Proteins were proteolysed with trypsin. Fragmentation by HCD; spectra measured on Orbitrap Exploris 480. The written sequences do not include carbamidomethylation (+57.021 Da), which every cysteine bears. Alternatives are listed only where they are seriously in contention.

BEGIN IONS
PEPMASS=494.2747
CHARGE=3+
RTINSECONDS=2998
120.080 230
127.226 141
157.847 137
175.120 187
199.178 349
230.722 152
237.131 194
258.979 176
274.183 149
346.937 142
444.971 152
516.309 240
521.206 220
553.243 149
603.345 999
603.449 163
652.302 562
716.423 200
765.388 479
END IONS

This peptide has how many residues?
A total of 14 residues.

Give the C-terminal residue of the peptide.
Residue: arginine (R).

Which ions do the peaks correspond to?
mz,ion
175.120,y1
237.131,b2
274.183,y2
516.309,y4
603.345,y5
652.302,b7
716.423,y6
765.388,b8

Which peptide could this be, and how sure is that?
VHGGSVDLLSELVR
Estimated probability: 99%
Other contenders: -

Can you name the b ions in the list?
b2, b7 and b8.

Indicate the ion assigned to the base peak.
The peak at m/z 603.345 is y5: the last 5 residues (SELVR), charge 1+.